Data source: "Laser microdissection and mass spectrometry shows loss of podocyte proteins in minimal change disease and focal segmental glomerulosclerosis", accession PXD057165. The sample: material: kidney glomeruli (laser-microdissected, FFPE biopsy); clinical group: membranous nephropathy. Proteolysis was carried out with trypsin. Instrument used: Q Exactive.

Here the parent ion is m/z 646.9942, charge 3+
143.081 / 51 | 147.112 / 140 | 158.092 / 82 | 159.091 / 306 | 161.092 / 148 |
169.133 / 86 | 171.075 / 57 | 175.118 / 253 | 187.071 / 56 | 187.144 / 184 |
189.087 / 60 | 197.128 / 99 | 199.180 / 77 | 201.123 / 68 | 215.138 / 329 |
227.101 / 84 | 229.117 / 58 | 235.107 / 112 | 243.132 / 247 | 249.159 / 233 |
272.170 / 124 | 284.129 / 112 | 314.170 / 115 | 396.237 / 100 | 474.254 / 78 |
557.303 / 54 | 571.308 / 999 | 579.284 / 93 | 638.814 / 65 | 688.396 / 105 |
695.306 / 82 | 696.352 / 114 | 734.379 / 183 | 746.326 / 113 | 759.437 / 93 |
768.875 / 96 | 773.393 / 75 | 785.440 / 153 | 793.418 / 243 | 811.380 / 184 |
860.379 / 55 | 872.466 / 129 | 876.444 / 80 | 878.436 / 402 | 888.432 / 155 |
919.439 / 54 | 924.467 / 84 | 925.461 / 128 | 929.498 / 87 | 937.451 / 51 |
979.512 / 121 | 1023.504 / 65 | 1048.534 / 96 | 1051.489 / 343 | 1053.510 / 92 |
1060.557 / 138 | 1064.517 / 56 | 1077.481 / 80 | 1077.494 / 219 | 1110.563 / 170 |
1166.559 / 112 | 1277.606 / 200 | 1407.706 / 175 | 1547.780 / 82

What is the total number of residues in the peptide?
It contains 16 residues.

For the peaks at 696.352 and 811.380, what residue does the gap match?
Peak-to-peak difference 115.028; matches aspartate (D), residue mass 115.027.

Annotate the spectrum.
{"y1 +K": 147.112, "y5": 696.352, "y6 +D": 811.380, "y7 +L": 924.467, "y9 +NQ": 1166.559, "y11 +LQ": 1407.706, "y12^2 +E": 768.875, "b2 +TS": 189.087, "b7": 773.393, "y10-17": 1277.606, "y10-18^2": 638.814, "b2-18": 171.075, "b10-18": 1110.563, "a2": 161.092}

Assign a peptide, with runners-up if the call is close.
TSTLELQNQLDEYKEK
Est. probability: 99%

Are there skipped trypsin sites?
1 missed, following K14.

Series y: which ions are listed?
y1, y5, y6, y7, y9, y11 and y12.

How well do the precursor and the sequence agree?
The m/z calculates to 646.9933, so the error is +1.3 ppm.